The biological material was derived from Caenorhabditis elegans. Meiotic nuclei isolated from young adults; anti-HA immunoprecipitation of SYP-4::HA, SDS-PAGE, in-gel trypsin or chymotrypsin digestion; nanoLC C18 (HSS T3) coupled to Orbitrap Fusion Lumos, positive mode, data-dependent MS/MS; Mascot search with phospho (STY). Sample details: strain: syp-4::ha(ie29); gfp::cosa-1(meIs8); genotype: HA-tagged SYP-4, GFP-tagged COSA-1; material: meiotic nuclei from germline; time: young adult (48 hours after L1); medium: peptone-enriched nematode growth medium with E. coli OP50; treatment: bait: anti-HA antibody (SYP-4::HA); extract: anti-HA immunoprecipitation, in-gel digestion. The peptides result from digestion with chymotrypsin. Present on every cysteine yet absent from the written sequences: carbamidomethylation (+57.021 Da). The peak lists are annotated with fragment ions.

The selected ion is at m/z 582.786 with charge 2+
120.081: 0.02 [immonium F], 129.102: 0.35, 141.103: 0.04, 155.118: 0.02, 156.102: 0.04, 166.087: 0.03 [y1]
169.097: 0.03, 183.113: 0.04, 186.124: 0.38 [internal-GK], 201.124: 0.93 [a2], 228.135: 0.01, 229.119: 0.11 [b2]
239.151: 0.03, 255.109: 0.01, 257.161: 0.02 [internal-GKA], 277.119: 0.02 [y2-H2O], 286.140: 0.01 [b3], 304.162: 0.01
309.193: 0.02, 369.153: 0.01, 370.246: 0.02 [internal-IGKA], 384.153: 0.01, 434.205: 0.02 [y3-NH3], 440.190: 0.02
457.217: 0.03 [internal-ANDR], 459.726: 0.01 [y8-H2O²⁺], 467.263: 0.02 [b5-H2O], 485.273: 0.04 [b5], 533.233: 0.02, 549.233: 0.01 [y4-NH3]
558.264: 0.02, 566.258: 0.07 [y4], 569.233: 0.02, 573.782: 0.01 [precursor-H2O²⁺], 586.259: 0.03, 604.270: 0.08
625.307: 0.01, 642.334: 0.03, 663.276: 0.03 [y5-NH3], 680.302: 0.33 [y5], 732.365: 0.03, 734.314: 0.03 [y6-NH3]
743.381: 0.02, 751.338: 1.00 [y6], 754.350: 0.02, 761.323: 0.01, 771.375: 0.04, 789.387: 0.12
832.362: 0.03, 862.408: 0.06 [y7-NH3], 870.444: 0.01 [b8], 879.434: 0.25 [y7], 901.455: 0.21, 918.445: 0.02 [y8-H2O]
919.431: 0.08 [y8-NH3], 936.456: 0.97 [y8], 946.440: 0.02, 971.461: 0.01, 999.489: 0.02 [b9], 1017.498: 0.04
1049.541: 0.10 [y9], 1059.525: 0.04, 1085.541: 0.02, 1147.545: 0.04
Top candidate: DIGKANDREF
P(correct): 99%
Other possibilities: none in contention
Monoisotopic mass: 1163.5571 Da; Share of listed intensity explained: 76%; Bonds covered: 8 of 9; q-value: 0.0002; Observed mass: 1163.557 Da; Cleavage: one end was not made by the enzyme; Order not fixed by the main ion series: D7-R8